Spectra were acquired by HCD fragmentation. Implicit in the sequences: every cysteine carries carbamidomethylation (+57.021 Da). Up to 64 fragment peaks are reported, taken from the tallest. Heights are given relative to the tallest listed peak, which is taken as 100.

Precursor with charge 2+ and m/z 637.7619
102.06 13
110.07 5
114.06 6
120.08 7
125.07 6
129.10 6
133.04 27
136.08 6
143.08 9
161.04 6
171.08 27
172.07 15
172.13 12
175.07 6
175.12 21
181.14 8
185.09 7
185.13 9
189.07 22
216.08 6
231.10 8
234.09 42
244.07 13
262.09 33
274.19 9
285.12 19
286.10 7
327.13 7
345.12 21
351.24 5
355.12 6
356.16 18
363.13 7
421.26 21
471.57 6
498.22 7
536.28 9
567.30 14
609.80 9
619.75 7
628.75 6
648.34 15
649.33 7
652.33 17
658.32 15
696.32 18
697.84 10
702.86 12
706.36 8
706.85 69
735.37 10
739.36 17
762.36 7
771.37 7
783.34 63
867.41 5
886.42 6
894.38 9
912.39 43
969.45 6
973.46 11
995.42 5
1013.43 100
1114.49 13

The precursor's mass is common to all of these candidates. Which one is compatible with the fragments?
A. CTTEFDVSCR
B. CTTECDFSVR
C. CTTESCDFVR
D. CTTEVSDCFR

C - CTTESCDFVR.

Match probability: 0.99
Fragment matches: 102.06 -> Imm-E, 120.08 -> Imm-F, 133.04 -> a(1), 175.12 -> y(1), 231.10 -> internal TE, 234.09 -> a(2), 244.07 -> b(2)-H2O, 262.09 -> b(2), 274.19 -> y(2), 345.12 -> b(3)-H2O, 363.13 -> b(3), 421.26 -> y(3), 498.22 -> y(8)-H2O 2+, 536.28 -> y(4), 628.75 -> prec-H2O 2+, 696.32 -> y(5), 783.34 -> y(6), 894.38 -> y(7)-H2O, 912.39 -> y(7), 995.42 -> y(8)-H2O, 1013.43 -> y(8), 1114.49 -> y(9)